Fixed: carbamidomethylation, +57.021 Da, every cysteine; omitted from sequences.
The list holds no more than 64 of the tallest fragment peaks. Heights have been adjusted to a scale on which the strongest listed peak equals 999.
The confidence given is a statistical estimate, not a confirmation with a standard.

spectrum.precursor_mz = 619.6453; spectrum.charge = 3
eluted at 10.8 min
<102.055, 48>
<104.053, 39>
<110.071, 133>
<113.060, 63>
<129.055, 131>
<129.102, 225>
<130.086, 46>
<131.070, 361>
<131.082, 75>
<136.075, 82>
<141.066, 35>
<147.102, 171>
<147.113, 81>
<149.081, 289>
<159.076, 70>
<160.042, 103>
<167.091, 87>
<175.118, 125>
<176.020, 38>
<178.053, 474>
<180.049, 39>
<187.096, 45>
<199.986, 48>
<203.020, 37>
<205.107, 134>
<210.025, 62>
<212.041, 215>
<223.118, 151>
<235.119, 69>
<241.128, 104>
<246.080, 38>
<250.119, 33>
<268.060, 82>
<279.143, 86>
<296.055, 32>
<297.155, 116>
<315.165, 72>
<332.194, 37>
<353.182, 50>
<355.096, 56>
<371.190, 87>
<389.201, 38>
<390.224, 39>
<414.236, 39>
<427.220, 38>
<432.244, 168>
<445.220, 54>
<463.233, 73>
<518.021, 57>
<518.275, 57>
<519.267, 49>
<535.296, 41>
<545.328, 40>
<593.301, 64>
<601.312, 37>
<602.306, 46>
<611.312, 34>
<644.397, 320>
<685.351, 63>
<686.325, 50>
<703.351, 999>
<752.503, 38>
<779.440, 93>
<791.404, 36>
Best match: GTESLHGTHSAPHLPTSK - 90%
Modified residues: none
Precursor mass error: -1.9 ppm
Share of listed intensity explained: 17%
Backbone bonds with an ion: 6 of 17
Organism: Mus musculus
Precursor neutral mass: 1855.914 Da
Annotation:
<102.055, 48> "imm E"
<104.053, 39> "none"
<110.071, 133> "imm H"
<113.060, 63> "none"
<129.055, 131> "none"
<129.102, 225> "y1-H2O"
<130.086, 46> "y1-NH3"
<131.070, 361> "none"
<131.082, 75> "a2"
<136.075, 82> "none"
<141.066, 35> "b2-H2O"
<147.102, 171> "none"
<147.113, 81> "y1"
<149.081, 289> "none"
<159.076, 70> "b2"
<160.042, 103> "none"
<167.091, 87> "none"
<175.118, 125> "none"
<176.020, 38> "none"
<178.053, 474> "none"
<180.049, 39> "none"
<187.096, 45> "none"
<199.986, 48> "none"
<203.020, 37> "none"
<205.107, 134> "none"
<210.025, 62> "none"
<212.041, 215> "none"
<223.118, 151> "none"
<235.119, 69> "none"
<241.128, 104> "none"
<246.080, 38> "none"
<250.119, 33> "none"
<268.060, 82> "none"
<279.143, 86> "none"
<296.055, 32> "none"
<297.155, 116> "none"
<315.165, 72> "none"
<332.194, 37> "none"
<353.182, 50> "none"
<355.096, 56> "none"
<371.190, 87> "none"
<389.201, 38> "none"
<390.224, 39> "y7 2+"
<414.236, 39> "y4-H2O"
<427.220, 38> "none"
<432.244, 168> "y4"
<445.220, 54> "none"
<463.233, 73> "none"
<518.021, 57> "none"
<518.275, 57> "none"
<519.267, 49> "none"
<535.296, 41> "none"
<545.328, 40> "y5"
<593.301, 64> "none"
<601.312, 37> "none"
<602.306, 46> "none"
<611.312, 34> "none"
<644.397, 320> "none"
<685.351, 63> "y13 2+"
<686.325, 50> "none"
<703.351, 999> "none"
<752.503, 38> "none"
<779.440, 93> "y7"
<791.404, 36> "none"

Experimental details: The sample was sourced from Mus musculus. The sample: strain: C57BL/6; material: testis lysate; treatment: anti-TSSK2 immunoprecipitation; extract: co-immunoprecipitation on Protein G beads. The sample was digested using trypsin. Spectra were recorded on Q Exactive HF using HCD fragmentation.